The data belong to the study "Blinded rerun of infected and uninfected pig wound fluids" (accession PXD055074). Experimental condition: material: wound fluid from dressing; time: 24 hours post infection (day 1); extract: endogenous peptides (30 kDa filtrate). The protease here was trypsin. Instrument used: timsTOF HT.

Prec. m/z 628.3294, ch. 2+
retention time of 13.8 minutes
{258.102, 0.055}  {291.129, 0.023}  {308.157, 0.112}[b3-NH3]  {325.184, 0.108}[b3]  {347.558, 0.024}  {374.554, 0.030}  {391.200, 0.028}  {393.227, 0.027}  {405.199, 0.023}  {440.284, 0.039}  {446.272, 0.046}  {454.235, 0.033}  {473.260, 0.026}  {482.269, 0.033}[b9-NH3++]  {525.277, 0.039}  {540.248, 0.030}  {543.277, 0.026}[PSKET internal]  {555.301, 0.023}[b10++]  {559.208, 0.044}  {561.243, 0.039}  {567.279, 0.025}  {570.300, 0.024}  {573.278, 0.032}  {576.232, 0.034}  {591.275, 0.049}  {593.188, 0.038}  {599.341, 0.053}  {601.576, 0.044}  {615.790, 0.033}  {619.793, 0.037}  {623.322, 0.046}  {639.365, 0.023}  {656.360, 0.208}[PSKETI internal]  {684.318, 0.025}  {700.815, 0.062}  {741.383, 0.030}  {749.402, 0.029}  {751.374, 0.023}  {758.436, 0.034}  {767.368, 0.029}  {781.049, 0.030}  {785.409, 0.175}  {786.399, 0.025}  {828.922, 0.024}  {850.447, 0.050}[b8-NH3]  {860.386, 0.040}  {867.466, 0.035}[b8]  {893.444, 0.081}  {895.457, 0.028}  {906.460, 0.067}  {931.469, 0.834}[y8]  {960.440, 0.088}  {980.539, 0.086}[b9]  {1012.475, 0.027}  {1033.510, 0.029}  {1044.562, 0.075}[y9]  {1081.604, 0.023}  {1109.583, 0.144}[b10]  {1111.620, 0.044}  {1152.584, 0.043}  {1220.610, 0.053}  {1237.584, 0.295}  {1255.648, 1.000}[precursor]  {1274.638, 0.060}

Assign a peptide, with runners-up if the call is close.
NPLPSKETIEQ
Est. probability: 95%

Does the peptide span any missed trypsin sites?
Number missed: 1, directly after K6.

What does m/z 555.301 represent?
m/z 555.301 is b10++: the first 10 residues (NPLPSKETIE), charge 2+.

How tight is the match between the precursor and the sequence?
m/z (calc) = 628.3301; error = -1.1 ppm.